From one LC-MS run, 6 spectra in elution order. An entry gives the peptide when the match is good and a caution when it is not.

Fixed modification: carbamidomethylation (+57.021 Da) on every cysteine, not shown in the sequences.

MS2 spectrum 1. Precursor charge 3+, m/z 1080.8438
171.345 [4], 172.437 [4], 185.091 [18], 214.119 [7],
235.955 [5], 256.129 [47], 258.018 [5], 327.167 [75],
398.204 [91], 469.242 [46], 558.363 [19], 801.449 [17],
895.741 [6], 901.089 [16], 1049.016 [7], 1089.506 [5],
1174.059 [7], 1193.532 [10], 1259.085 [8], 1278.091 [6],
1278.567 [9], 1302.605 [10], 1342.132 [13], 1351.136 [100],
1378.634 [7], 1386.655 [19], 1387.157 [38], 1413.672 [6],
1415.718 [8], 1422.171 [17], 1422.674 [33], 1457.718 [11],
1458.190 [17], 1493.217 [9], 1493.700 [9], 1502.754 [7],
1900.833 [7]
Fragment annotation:
| m/z | ion |
|---|---|
| 185.091 | b2 |
| 214.119 | internal AAA |
| 256.129 | b3 |
| 327.167 | b4 |
| 398.204 | b5 |
| 469.242 | b6 |
| 558.363 | y5 |
| 801.449 | y7 |
| 1089.506 | b24-H2O 2+ |
| 1259.085 | y24 2+ |
| 1302.605 | y25 2+ |
| 1342.132 | y26-H2O 2+ |
| 1351.136 | y26 2+ |
| 1386.655 | y27 2+ |
| 1387.157 | y27 2+ isotope |
| 1413.672 | y28-NH3 2+ |
| 1422.171 | y28 2+ |
| 1422.674 | y28 2+ isotope |
| 1493.217 | y30 2+ |
Peptide candidates:
#1 (ac)-AAAAAAAPSGGGGGGEEERLEEKSEDQDLQGLK (prob. 90%)
Measured neutral mass: 3239.510 Da

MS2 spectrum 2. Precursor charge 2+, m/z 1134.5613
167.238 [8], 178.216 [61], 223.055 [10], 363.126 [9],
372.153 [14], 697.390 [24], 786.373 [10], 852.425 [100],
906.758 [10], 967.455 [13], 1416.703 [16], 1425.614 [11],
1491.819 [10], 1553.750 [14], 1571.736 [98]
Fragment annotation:
| m/z | ion |
|---|---|
| 372.153 | internal QEN |
| 697.390 | b6 |
| 786.373 | y13 2+ |
| 852.425 | y7 |
| 967.455 | y8 |
| 1416.703 | b12 |
| 1553.750 | b14-NH3 |
| 1571.736 | y13 |
Peptide candidates:
#1 LLQENVPSYEKDPGFEQFK (prob. 60%)
Measured neutral mass: 2267.108 Da

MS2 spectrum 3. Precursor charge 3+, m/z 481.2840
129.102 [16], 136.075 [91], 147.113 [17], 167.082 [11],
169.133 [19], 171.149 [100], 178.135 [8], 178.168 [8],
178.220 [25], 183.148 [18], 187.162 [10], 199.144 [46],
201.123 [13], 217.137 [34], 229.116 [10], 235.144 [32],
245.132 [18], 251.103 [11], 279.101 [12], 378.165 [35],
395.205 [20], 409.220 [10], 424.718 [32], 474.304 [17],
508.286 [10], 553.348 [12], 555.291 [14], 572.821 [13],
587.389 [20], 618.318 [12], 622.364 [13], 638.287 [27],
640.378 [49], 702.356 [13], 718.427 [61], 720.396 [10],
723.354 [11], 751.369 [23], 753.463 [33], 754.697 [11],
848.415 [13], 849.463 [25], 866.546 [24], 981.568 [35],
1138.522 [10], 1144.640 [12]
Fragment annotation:
| m/z | ion |
|---|---|
| 129.102 | y1-H2O |
| 136.075 | imm. Y |
| 147.113 | y1 |
| 171.149 | a2 |
| 199.144 | b2 |
| 201.123 | internal LS |
| 378.165 | internal VYD |
| 395.205 | internal LSGH |
| 553.348 | y5 |
| 572.821 | y10 2+ |
| 622.364 | y11 2+ |
| 640.378 | y6 |
| 753.463 | y7 |
| 866.546 | y8 |
| 981.568 | y9 |
| 1144.640 | y10 |
Peptide candidates:
#1 VVVYDLLSGHIVK (prob. 99%)
Measured neutral mass: 1440.830 Da

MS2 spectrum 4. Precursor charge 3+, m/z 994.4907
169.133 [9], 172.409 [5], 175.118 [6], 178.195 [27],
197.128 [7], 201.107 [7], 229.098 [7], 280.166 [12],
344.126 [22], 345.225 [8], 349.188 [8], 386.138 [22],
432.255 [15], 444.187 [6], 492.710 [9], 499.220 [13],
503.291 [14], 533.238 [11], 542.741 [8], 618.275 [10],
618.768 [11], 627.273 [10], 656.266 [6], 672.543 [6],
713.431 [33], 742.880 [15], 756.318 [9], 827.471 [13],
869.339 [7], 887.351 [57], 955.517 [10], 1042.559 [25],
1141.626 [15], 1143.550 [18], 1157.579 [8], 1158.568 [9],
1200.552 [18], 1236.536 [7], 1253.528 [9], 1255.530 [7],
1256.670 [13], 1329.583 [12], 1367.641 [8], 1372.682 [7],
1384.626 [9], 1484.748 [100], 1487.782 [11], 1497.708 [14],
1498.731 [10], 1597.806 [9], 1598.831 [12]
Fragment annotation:
| m/z | ion |
|---|---|
| 169.133 | internal PV-CO |
| 197.128 | internal PV |
| 201.107 | internal MP-CO |
| 229.098 | internal MP |
| 344.126 | internal PMD |
| 345.225 | y3 |
| 432.255 | y4 |
| 444.187 | b7 2+ |
| 492.710 | b8 2+ |
| 503.291 | y5 |
| 533.238 | b9-H2O 2+ |
| 627.273 | b11-H2O 2+ |
| 713.431 | y7 |
| 742.880 | y14 2+ |
| 756.318 | b6 |
| 827.471 | y8 |
| 869.339 | b7-H2O |
| 887.351 | b7 |
| 955.517 | y9 |
| 1042.559 | y10 |
| 1141.626 | y11 |
| 1253.528 | b11-H2O |
| 1256.670 | y12 |
| 1384.626 | b12 |
| 1484.748 | y14 |
| 1497.708 | b13 |
| 1597.806 | y15 |
Peptide candidates:
#1 CQTHQTMPVTSILPMDVSQNPLASGRI (prob. 99%)
Measured neutral mass: 2980.450 Da

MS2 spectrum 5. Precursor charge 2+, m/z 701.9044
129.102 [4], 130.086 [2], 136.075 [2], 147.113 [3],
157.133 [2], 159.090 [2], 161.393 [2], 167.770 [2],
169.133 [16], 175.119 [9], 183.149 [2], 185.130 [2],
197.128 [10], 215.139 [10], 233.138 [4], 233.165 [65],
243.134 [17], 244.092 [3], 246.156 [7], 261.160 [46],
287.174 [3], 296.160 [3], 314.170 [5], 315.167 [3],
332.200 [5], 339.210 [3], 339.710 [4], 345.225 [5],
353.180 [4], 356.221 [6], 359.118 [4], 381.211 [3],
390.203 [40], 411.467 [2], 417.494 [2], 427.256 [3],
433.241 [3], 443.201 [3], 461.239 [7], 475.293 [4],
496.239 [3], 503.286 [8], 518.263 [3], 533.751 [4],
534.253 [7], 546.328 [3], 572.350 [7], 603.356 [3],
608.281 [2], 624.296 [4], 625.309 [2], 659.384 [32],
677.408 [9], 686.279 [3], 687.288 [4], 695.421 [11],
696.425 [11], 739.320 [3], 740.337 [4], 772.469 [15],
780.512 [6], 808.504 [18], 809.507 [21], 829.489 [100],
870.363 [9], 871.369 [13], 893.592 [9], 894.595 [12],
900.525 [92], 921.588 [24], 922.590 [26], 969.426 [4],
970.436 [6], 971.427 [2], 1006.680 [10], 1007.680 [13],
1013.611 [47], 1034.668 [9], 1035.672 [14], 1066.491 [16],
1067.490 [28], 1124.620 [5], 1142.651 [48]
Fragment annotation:
| m/z | ion |
|---|---|
| 157.133 | internal LA-CO |
| 175.119 | y1 |
| 185.130 | internal LA |
| 215.139 | internal LE-CO |
| 233.165 | a2 |
| 243.134 | internal LE |
| 246.156 | y2 |
| 261.160 | b2 |
| 296.160 | internal ELA-H2O |
| 314.170 | internal ELA |
| 315.167 | internal LSN |
| 345.225 | y3 |
| 356.221 | internal LEL |
| 390.203 | b3 |
| 427.256 | internal LELA |
| 475.293 | a4 |
| 503.286 | b4 |
| 572.350 | y5 |
| 659.384 | y6 |
| 772.469 | y7 |
| 829.489 | y8 |
| 900.525 | y9 |
| 1013.611 | y10 |
| 1142.651 | y11 |
Peptide candidates:
#1 FLELAGLSNLVAR (prob. 99%)
Measured neutral mass: 1401.794 Da
Likely also present: RPILQSLLLPVMDQDYAK (3+, m/z 700.72): y1 147.113, y3 381.211, y4 496.239, y5 624.296, b6 695.421, b7 808.504, y7 870.363, b8 921.588, b9 1034.668, y9 1066.491

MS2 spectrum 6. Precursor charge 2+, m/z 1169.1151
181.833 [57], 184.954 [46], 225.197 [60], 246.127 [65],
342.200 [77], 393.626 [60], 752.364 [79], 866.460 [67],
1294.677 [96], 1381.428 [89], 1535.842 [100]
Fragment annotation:
| m/z | ion |
|---|---|
| 342.200 | b3 |
| 866.460 | y8 |
| 1294.677 | y12 |
| 1535.842 | y15 |
Peptide candidates:
#1 LIDMLSEAGLSVIETTSFVSPK (prob. 60%)
Measured neutral mass: 2336.216 Da

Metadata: The sample derives from Homo sapiens. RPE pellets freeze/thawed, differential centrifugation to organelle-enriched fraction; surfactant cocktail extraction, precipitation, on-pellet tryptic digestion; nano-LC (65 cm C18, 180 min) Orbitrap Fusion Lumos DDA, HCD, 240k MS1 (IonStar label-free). Experimental condition: material: retinal pigment epithelium, organelle-enriched fraction; clinical group: early AMD (Minnesota Grading System stage 2). Peptides were generated by digestion with trypsin. The peptides were measured on Orbitrap Fusion Lumos.